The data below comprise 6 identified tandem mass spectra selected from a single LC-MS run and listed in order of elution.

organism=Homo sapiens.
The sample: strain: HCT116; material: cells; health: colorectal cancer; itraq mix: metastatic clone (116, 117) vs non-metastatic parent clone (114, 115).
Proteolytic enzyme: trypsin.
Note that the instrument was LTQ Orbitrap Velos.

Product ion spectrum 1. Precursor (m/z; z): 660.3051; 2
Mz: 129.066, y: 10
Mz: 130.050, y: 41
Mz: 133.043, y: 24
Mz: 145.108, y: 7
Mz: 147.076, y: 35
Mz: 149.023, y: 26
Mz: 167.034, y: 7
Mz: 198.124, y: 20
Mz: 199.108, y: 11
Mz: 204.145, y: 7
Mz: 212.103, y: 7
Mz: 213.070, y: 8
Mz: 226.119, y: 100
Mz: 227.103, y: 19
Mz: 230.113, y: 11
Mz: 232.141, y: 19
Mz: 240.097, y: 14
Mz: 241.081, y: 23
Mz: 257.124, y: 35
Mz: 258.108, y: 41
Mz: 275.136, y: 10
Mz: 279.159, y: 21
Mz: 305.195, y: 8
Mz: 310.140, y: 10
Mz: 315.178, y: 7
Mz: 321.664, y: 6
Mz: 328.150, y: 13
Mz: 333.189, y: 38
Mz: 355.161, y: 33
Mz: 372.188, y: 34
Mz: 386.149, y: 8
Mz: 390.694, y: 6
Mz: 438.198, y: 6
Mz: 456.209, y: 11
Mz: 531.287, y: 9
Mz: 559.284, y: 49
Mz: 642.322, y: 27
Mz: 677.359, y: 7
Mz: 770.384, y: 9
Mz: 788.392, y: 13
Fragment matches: 129.066 (y1-H2O) | 130.050 (y1-NH3) | 133.043 (C(cam) immonium) | 145.108 (tag ion) | 147.076 (y1) | 198.124 (int PQ-CO) | 199.108 (int TP) | 204.145 (a1) | 212.103 (int TQ-H2O) | 226.119 (int PQ) | 227.103 (int PE) | 230.113 (int TQ) | 232.141 (b1) | 257.124 (y2-H2O) | 258.108 (y2-NH3) | 275.136 (y2) | 305.195 (a2) | 310.140 (int TPE-H2O) | 315.178 (b2-H2O) | 328.150 (int TPE) | 333.189 (b2) | 355.161 (y3-NH3) | 372.188 (y3) | 386.149 (int QC[+57.0215]P) | 456.209 (int PETQ) | 531.287 (a4) | 559.284 (b4) | 642.322 (b5-H2O) | 770.384 (b6-H2O) | 788.392 (b6)
Candidates:
1. [+144.1021]-STPETQC[+57.0215]PQQ - near certain
PTMs: an iTRAQ 4-plex tag on the N-terminus and carbamidomethylation on C7
Residues the ladder does not order: P3-E4, T5-Q6

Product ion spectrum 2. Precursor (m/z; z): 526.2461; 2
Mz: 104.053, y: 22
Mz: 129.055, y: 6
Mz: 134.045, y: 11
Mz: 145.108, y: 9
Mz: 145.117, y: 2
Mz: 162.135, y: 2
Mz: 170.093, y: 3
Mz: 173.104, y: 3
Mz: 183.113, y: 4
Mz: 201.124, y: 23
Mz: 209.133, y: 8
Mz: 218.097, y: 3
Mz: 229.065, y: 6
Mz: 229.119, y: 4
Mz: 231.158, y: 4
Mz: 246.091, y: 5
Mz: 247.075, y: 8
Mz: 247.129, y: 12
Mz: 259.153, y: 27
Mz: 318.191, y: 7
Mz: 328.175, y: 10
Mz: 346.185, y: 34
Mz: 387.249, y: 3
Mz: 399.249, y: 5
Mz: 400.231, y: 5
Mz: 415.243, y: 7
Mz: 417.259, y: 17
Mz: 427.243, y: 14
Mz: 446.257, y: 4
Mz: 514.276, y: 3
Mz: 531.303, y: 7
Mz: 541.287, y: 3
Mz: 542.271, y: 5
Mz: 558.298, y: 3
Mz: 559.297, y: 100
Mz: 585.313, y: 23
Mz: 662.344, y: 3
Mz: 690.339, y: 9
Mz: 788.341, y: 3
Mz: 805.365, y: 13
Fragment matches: 104.053 (M immonium) | 134.045 (y1) | 145.108 (tag ion) | 218.097 (int NM-CO) | 229.119 (y2-H2O) | 231.158 (a1) | 246.091 (int NM) | 247.075 (int MD) | 247.129 (y2) | 259.153 (b1) | 318.191 (a2) | 328.175 (b2-H2O) | 346.185 (b2) | 417.259 (a3) | 427.243 (b3-H2O) | 531.303 (a4) | 541.287 (b4-H2O) | 542.271 (b4-NH3) | 559.297 (b4) | 662.344 (a5) | 690.339 (b5) | 788.341 (b6-NH3) | 805.365 (b6)
Candidates:
1. [+144.1021]-NSVNMDLD - near certain
PTMs: an iTRAQ 4-plex tag on the N-terminus
Residues the ladder does not order: V3-N4

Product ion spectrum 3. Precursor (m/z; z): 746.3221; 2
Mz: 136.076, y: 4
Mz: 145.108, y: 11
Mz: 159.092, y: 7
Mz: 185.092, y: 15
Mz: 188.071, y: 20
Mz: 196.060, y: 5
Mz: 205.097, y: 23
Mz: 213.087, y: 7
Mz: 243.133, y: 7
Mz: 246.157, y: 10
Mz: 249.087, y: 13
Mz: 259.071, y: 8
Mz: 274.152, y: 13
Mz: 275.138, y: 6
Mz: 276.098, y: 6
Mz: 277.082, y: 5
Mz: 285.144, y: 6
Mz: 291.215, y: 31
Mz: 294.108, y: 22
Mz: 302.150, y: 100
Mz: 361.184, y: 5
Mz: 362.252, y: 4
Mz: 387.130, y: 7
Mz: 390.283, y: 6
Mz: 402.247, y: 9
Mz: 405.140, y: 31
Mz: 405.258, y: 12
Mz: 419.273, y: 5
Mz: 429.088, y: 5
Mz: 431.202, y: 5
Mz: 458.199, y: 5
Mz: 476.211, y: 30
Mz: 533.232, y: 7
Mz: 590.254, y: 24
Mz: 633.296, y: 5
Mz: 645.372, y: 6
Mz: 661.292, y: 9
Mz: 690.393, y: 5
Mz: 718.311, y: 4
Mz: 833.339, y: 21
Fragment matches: 145.108 (tag ion) | 159.092 (W immonium) | 185.092 (int DP-CO) | 205.097 (y1) | 213.087 (int DP) | 243.133 (int LE) | 246.157 (a1) | 274.152 (b1) | 302.150 (y2) | 361.184 (b2) | 458.199 (b3-H2O) | 476.211 (b3) | 533.232 (b4) | 590.254 (b5) | 633.296 (a6) | 661.292 (b6) | 718.311 (b7) | 833.339 (b8)
Candidates:
1. [+144.1021]-ESDGGAGDLEDPW - near certain
PTMs: an iTRAQ 4-plex tag on the N-terminus
Residues the ladder does not order: L9-D11

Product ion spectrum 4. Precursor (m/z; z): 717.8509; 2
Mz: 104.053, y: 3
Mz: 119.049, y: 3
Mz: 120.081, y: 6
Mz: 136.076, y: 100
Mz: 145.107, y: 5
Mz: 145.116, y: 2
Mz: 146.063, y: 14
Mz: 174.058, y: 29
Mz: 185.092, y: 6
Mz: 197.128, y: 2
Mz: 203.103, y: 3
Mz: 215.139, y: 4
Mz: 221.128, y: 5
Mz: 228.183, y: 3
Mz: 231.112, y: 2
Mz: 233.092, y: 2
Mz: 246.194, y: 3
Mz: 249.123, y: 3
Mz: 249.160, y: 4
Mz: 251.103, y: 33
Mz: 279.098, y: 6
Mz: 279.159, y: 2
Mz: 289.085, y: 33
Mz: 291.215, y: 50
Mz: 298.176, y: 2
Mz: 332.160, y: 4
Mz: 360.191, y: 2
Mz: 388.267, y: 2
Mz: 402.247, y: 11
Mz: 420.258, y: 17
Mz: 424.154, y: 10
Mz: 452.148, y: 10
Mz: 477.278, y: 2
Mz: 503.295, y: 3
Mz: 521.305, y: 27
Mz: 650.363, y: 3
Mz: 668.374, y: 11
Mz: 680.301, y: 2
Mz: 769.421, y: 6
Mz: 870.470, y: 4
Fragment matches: 104.053 (M immonium) | 120.081 (F immonium) | 136.076 (Y immonium) | 146.063 (a1) | 174.058 (b1) | 185.092 (int TT-H2O) | 197.128 (int LT-H2O) | 203.103 (int TT) | 215.139 (int LT) | 221.128 (int TF-CO) | 231.112 (int TF-H2O) | 249.123 (int TF) | 251.103 (int DY-CO) | 279.098 (int DY) | 289.085 (b2) | 291.215 (y1) | 402.247 (y2-H2O) | 420.258 (y2) | 424.154 (a3) | 452.148 (b3) | 503.295 (y3-H2O) | 521.305 (y3) | 650.363 (y4-H2O) | 668.374 (y4) | 769.421 (y5) | 870.470 (y6)
Candidates:
1. [+42.0106]-MDYLTTFTEK[+144.1021] - near certain
PTMs: acetylation on the N-terminus and an iTRAQ 4-plex tag on K10
Residues the ladder does not order: none

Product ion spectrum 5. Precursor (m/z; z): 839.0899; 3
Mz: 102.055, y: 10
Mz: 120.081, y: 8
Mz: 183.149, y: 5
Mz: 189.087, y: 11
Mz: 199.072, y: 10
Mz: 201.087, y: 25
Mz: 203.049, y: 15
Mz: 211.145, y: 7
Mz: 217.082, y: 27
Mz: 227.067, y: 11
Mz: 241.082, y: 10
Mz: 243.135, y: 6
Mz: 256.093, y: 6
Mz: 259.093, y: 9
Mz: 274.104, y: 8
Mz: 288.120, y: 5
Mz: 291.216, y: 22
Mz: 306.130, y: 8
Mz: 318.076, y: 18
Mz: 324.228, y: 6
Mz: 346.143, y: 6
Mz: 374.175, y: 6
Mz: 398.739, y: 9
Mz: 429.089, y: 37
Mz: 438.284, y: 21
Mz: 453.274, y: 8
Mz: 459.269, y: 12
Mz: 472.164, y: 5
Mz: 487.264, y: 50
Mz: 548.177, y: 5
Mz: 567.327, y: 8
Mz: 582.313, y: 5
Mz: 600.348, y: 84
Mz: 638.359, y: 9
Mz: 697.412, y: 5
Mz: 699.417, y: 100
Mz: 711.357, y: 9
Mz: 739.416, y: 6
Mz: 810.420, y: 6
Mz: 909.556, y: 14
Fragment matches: 102.055 (E immonium) | 183.149 (int PI-CO) | 189.087 (int ES-CO) | 199.072 (int ES-H2O) | 201.087 (y2-H2O) | 211.145 (int PI) | 217.082 (int ES) | 241.082 (int EE-H2O) | 243.135 (int LE) | 256.093 (int SGE-H2O) | 259.093 (int EE) | 274.104 (int SGE) | 288.120 (y3-H2O) | 306.130 (y3) | 324.228 (int PIL) | 453.274 (int PILE) | 459.269 (a3) | 487.264 (b3) | 582.313 (int PILEE) | 600.348 (b4) | 699.417 (b5) | 711.357 (int PILEEE) | 909.556 (b7)
Candidates:
1. [+144.1021]-DNLIVPILEEEVQNSVSGESEA - very likely
PTMs: an iTRAQ 4-plex tag on the N-terminus
Residues the ladder does not order: D1-L3, P6-I7, L8-E19, S20-A22

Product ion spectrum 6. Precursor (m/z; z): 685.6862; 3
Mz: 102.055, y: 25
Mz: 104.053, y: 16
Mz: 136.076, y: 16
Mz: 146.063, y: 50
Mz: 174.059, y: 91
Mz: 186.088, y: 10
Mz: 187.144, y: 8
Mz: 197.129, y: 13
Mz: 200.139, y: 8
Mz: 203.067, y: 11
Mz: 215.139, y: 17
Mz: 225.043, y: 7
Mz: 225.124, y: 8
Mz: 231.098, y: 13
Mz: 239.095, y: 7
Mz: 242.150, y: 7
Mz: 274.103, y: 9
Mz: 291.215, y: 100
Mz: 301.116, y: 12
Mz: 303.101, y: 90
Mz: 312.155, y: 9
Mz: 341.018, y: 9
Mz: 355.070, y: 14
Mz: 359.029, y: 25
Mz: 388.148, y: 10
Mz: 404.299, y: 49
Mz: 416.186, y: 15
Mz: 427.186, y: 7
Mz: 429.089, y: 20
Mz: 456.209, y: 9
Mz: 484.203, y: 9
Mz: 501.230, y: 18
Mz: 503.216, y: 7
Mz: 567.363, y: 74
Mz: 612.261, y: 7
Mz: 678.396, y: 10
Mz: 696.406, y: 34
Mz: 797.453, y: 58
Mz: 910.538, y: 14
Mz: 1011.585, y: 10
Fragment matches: 102.055 (E immonium) | 104.053 (M immonium) | 136.076 (Y immonium) | 146.063 (a1) | 174.059 (b1) | 186.088 (int AN) | 187.144 (int TL-CO) | 197.129 (int TL-H2O) | 203.067 (int SD) | 215.139 (int TL) | 231.098 (int TE) | 242.150 (int LQ) | 274.103 (int SDA) | 291.215 (y1) | 301.116 (int DAN) | 303.101 (b2) | 388.148 (int SDAN) | 404.299 (y2) | 416.186 (b3) | 503.216 (b4) | 567.363 (y3) | 678.396 (y4-H2O) | 696.406 (y4) | 797.453 (y5) | 910.538 (y6) | 1011.585 (y7)
Candidates:
1. [+42.0106]-MELSDANLQTLTEYLK[+144.1021] - near certain
PTMs: acetylation on the N-terminus and an iTRAQ 4-plex tag on K16
Residues the ladder does not order: D5-Q9